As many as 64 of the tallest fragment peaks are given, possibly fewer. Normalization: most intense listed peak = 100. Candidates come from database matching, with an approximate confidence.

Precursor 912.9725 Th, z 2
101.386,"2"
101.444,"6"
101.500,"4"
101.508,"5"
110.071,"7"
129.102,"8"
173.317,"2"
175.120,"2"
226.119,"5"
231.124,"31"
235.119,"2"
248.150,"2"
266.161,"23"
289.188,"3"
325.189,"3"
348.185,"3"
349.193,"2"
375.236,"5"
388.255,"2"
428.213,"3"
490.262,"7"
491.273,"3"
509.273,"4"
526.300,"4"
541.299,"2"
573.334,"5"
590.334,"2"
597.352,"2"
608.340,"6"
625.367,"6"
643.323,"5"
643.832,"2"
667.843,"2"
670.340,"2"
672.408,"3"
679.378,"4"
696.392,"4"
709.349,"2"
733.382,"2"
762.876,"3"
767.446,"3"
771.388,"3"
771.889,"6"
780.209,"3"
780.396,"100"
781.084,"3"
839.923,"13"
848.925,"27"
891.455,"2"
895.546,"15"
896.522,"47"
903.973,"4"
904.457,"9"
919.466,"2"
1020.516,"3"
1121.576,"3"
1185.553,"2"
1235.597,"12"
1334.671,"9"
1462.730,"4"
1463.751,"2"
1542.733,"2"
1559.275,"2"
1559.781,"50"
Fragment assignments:
y_13^2 780.396
y_13 1559.781
y_14^2 848.925
b_2 266.161
y_14-H2O^2 839.923
y_10 1235.597
p-NH3^2 904.457
y_11 1334.671
y_4 490.262
immonium H 110.071
y_13-NH3^2 771.889
y_3 375.236
int PQ 226.119
p-H2O^2 903.973
y_12 1462.730
y_8 1020.516
b_4 491.273
int PQV 325.189
y_13-H2O^2 771.388
y_1 175.120
y_11^2 667.843
b_2-H2O 248.150
y_7 919.466
int HP 235.119
y_6 733.382
b_5 590.334
Sequence: KHPQVNTTWKDDVTR [very high]
Chemical formula: C79H125N25O25
Explained intensity: 59%
Bonds covered: 11 of 14
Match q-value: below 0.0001
Source protein: Dihydrolipoamide acetyltransferase component of pyruvate dehydrogenase complex (Celly_2072, F0REB8)
Position in protein: 386-400
Stretches of unproven order: N6-T7, K10-D11, V13-T14

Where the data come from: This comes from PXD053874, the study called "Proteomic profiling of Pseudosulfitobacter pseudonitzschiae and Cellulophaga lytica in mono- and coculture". The study's record names Cellulophaga lytica and Pseudosulfitobacter pseudonitzschiae. Recorded for this sample: material: cells from agar colonies; medium: RMAR agar (1.2% agar). The proteins had been digested by trypsin. Acquisition details: instrument Orbitrap Exploris 480, fragmentation HCD.